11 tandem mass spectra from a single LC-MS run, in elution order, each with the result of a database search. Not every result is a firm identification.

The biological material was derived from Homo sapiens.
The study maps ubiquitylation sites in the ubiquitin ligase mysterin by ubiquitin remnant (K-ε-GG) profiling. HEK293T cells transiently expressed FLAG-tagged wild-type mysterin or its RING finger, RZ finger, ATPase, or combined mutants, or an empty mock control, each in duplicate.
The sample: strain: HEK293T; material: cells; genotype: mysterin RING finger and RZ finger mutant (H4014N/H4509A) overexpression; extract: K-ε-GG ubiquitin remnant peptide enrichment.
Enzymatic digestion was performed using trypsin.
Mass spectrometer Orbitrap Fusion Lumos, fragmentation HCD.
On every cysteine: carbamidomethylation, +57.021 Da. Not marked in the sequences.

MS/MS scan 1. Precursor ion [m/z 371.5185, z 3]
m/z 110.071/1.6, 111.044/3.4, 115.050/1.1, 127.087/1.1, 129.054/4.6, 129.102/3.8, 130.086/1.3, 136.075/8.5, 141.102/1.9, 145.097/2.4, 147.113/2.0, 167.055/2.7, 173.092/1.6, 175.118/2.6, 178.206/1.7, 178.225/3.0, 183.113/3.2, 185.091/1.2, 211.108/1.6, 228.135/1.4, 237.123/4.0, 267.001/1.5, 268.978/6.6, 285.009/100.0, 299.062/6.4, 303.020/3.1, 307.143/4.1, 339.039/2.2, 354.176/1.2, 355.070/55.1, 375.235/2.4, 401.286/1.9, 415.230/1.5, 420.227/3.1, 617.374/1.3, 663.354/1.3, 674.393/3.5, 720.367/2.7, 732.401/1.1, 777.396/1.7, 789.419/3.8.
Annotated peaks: y1 = 147.113, y2 = 307.143, y3 = 420.227, y5 = 777.396, b2 = 173.092, y1-H2O = 129.102, y1-NH3 = 130.086, a2 = 145.097, Imm-Y = 136.075
Likeliest peptide: ATYDK(+114.04)LCK [fairly confident]
Mods: a diglycine remnant of ubiquitin on K5
Chemical formula: C47H77N13O16S
Backbone bonds with an ion: 5 of 7
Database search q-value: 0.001
Protein match: Small ribosomal subunit protein eS25 (RPS25, P62851)
Location: 53-60

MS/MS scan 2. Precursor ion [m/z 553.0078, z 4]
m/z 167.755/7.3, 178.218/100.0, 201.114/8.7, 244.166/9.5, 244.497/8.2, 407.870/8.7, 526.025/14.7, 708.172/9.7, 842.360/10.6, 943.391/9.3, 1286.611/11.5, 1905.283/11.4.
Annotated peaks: y2 = 244.166, y6 = 842.360, y7 = 943.391
Likeliest peptide: EQLK(+114.04)GHETQTTCWDHPK [tentative]

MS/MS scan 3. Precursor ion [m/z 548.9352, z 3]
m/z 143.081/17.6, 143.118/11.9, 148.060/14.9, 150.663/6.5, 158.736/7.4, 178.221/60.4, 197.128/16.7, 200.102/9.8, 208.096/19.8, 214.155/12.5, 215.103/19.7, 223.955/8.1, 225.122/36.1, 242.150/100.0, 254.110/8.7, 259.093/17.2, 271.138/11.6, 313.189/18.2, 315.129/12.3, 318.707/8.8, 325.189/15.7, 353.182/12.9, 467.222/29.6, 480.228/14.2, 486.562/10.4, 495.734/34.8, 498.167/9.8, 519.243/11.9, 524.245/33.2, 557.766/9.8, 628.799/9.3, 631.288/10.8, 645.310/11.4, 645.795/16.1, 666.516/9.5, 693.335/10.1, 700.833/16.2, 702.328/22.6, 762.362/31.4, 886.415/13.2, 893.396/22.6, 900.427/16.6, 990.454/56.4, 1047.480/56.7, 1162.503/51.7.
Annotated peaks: y1 = 148.060, y3 = 519.243, y5 = 762.362, y6 = 893.396, y7 = 990.454, y7^2 = 495.734, y8 = 1047.480, y8^2 = 524.245, y9 = 1162.503, y10^2 = 631.288, y12^2 = 702.328, b2 = 242.150, b3 = 313.189, y2-H2O = 259.093, y12-H2O^2 = 693.335, b2-NH3 = 225.122, a2 = 214.155, internal AA = 143.081, internal QA = 200.102, internal VD = 215.103, internal QAA = 271.138
Likeliest peptide: LQAAVDGPMDKK(+114.04)EE [fairly confident]; alternatively LQAAVDGPMDK(+114.04)KEE [doubtful]
The doubt is over which residue is modified.
Mods: a diglycine remnant of ubiquitin on K12
Chemical formula: C68H113N19O26S
Backbone bonds with an ion: 10 of 13
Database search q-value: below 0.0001
Protein match: B-cell receptor-associated protein 31 (BCAP31, P51572)
Location: 233-246

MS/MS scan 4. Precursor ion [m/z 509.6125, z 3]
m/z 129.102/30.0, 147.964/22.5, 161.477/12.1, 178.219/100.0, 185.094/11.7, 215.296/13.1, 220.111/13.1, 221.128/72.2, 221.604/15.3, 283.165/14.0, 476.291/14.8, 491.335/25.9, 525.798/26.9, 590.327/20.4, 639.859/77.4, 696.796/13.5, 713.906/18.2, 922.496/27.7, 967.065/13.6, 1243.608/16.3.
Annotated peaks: y6 = 922.496, y7^2 = 525.798, y8^2 = 590.327, y9^2 = 639.859, y1-H2O = 129.102, a2 = 221.128
Likeliest peptide: TFVEKYEK(+114.04)QIK [leaning]; alternatively TFVEKYEKQIK(+114.04) [doubtful]
The doubt is over which residue is modified.
Protein match: Hsp90 co-chaperone Cdc37 (CDC37, Q16543)
Location: 150-160

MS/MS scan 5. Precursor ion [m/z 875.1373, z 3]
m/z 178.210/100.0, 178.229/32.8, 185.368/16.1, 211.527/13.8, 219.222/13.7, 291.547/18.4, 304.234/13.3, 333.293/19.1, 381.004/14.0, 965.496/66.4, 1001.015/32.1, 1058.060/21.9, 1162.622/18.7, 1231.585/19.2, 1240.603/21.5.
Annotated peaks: y22^2 = 965.496, y23^2 = 1001.015, y26^2 = 1162.622
Likeliest peptide: K(+114.04)GPLIAPGPDGAPAKGDGPVGLGTPGGR [tentative]

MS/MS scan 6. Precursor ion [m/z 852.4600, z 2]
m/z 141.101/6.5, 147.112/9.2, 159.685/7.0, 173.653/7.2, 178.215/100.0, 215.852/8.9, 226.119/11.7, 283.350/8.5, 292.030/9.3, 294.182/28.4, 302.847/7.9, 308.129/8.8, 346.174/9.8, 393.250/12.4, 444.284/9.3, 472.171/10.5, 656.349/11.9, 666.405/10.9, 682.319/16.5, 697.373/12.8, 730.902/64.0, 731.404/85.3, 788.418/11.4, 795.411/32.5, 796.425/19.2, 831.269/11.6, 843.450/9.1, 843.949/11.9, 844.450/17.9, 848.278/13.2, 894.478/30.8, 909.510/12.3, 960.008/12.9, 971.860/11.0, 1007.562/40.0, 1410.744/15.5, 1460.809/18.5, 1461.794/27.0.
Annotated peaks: y1 = 147.112, y2 = 294.182, y3 = 393.250, y5 = 682.319, y6 = 795.411, y7 = 894.478, y8 = 1007.562, y11 = 1460.809, y11^2 = 730.902, y12^2 = 788.418, b5 = 697.373, b7 = 909.510, b10^2 = 656.349, b11 = 1410.744, b2-H2O = 226.119, p-H2O^2 = 843.450, p-NH3^2 = 843.949, y11^2 isotope = 731.404, p-NH3^2 isotope = 844.450
Likeliest peptide: KDPNK(+114.04)LVLCEVFK [confident]
Mods: a diglycine remnant of ubiquitin on K5
Chemical formula: C76H126N20O22S
Backbone bonds with an ion: 9 of 12
Protein match: Glutamine synthetase (GLUL, P15104)
Location: 91-103

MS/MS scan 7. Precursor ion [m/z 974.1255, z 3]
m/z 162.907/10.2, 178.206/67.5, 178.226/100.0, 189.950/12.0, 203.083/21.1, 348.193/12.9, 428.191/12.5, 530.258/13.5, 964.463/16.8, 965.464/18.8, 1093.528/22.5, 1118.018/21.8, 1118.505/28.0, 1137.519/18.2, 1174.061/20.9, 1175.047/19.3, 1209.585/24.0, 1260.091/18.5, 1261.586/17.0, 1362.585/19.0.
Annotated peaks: y9 = 964.463, y20^2 = 1174.061, y21^2 = 1209.585, y22^2 = 1260.091, b2 = 203.083, y9 isotope = 965.464
Likeliest peptide: AMAQTAIK(+114.04)AMHQAQTMEGCSSPMVVK [tentative]

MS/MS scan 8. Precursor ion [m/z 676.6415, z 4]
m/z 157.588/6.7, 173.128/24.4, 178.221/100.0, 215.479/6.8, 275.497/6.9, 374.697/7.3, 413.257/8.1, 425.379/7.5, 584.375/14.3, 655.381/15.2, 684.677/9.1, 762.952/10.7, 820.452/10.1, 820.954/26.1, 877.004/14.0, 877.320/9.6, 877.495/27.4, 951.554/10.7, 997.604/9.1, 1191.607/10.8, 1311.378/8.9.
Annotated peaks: y5 = 584.375, y9 = 997.604, y14^2 = 762.952, y15^2 = 820.452, y16^2 = 877.004, b8 = 951.554, a2 = 173.128
Likeliest peptide: SLQK(+114.04)IGPILDTNALQGEVKPVLQK [tentative]

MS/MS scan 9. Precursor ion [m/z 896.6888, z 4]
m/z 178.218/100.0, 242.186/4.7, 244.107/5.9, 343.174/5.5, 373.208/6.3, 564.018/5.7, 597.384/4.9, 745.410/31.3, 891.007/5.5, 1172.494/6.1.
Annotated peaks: y7 = 745.410, y7^2 = 373.208, b2 = 244.107, b3 = 343.174
Likeliest peptide: GWVLGPNNYYSFASQQQK(+114.04)PEDTTIPSTELAK [tentative]

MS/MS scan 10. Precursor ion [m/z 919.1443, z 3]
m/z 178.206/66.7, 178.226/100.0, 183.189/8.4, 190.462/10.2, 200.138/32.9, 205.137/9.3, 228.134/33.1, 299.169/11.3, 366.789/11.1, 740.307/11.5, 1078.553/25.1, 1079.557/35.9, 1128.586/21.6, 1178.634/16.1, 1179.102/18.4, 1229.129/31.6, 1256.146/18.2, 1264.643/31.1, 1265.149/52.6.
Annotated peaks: y8 = 1079.557, y17^2 = 1078.553, y20^2 = 1229.129, y21^2 = 1264.643, b2 = 228.134, b3 = 299.169, y21-NH3^2 = 1256.146, a2 = 200.138, y21^2 isotope = 1265.149
Likeliest peptide: NLATTVTEEILEKSFSEFGK(+114.04)LER [tentative]; alternatively NLATTVTEEILEK(+114.04)SFSEFGKLER [doubtful]
The doubt is over which residue is modified.

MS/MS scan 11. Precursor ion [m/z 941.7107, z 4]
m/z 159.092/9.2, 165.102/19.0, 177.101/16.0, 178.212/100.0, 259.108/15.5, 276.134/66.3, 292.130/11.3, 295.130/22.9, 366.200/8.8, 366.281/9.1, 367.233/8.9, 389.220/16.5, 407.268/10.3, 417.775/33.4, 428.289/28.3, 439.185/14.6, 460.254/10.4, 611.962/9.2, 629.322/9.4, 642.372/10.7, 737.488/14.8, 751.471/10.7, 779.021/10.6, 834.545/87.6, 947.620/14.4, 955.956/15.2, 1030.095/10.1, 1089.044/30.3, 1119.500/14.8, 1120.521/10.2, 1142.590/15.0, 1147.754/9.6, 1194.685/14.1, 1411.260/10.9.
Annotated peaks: y2 = 295.130, y4 = 439.185, y10 = 1119.500, b2 = 276.134, b3 = 389.220, b4 = 460.254, b2-NH3 = 259.108, b6-H2O = 642.372, internal SGF = 292.130, Imm-W = 159.092
Likeliest peptide: FQIATVTEK(+114.04)GVEIEGPLSTETNWDIAHMISGFE [tentative]